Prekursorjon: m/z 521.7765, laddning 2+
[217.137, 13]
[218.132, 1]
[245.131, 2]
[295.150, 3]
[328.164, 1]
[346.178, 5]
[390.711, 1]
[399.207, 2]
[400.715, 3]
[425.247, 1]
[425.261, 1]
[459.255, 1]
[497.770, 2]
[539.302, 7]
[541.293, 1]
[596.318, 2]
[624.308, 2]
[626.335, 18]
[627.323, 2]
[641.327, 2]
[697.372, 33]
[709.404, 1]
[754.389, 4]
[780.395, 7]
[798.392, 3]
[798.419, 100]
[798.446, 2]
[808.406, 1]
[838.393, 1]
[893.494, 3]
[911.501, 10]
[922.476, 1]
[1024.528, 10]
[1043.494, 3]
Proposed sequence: MITASNLHR
Probability: 0.99
Formula: C43H75N15O13S | Calculated mass: 1041.5389 Da | Error: -0.5 ppm | Matched intensity: 79% | Backbone bonds with an ion: 6 of 8 | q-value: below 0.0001 | Protein's organism: Akkermansia muciniphila | Observed mass: 1041.538 Da
Annotation:
ion	m/z
a2	217.137
b2	245.131
y2-NH3	295.150
b3	346.178
y7-H2O^2	390.711
b4-H2O	399.207
y3	425.261
y4	539.302
y5	626.335
y6	697.372
y7	798.419
y8-H2O	893.494
y8	911.501

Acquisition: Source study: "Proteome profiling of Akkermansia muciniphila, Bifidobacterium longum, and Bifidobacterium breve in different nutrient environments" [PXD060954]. In terms of species, the sample is from Akkermansia muciniphila ATCC BAA-835. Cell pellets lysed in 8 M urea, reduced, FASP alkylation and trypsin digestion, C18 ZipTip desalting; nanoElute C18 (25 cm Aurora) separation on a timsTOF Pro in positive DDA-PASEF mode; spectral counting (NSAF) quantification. Conditions of this sample: strain: ATCC BAA-835; treatment: monoculture; medium: BHI base medium; material: cell pellet; time: 24 h. Proteins were digested with trypsin. Measured on timsTOF Pro.